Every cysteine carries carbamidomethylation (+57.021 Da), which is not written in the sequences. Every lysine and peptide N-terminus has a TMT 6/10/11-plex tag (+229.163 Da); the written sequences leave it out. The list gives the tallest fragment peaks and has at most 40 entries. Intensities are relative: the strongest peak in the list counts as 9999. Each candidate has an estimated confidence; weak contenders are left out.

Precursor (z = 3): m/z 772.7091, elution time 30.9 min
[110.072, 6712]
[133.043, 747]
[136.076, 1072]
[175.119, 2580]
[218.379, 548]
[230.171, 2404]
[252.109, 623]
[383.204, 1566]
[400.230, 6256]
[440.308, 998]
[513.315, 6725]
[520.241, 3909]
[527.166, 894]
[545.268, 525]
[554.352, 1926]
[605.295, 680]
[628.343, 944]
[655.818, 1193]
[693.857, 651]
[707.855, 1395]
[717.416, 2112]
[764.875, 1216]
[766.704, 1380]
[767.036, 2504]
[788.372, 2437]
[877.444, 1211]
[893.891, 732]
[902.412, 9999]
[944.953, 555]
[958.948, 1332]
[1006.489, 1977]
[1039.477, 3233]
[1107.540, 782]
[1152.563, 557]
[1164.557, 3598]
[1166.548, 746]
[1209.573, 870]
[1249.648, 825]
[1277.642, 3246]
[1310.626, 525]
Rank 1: PINYCETGLHNCDIPQR
Reliability: 99%
Mods: only the fixed ones; Elemental formula: C95[13C]4H155N28[15N]O31S2; Calculated monoisotopic mass: 2315.0990 Da; Share of listed intensity explained: 96%; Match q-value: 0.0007; Protein: Nidogen 1 (Nid1, F1LM84); Protein positions: 757-773; Order not shown by the fragments: P1-I2, P15-Q16
Labelled peaks:
| m/z | ion |
|---|---|
| 110.072 | Imm-H |
| 133.043 | Imm-C(cam) |
| 136.076 | Imm-Y |
| 175.119 | y1 |
| 230.171 | whole tag |
| 252.109 | int HN |
| 383.204 | y3-NH3 |
| 400.230 | y3 |
| 440.308 | b2 |
| 513.315 | y4 |
| 520.241 | y8²⁺ |
| 527.166 | int HNCD |
| 554.352 | b3 |
| 605.295 | y10²⁺ |
| 628.343 | y5 |
| 655.818 | y11²⁺ |
| 707.855 | b10²⁺ |
| 717.416 | b4 |
| 764.875 | b11²⁺ |
| 766.704 | parent-H2O³⁺ |
| 767.036 | parent-NH3³⁺ |
| 788.372 | y6 |
| 877.444 | b5 |
| 893.891 | b13-NH3²⁺ |
| 902.412 | y7 |
| 958.948 | b14²⁺ |
| 1006.489 | b6 |
| 1039.477 | y8 |
| 1107.540 | b7 |
| 1152.563 | y9 |
| 1164.557 | b8 |
| 1209.573 | y10 |
| 1249.648 | a9 |
| 1277.642 | b9 |
| 1310.626 | y11 |

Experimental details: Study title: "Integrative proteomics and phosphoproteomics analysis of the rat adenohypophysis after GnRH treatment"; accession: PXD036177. Sample: Rattus norvegicus. Sample details: material: adenohypophysis; multiplexed conditions: negative control and GnRH (gonadorelin) treated. Protein cleavage by trypsin. MS/MS on Q Exactive HF, fragmentation by HCD.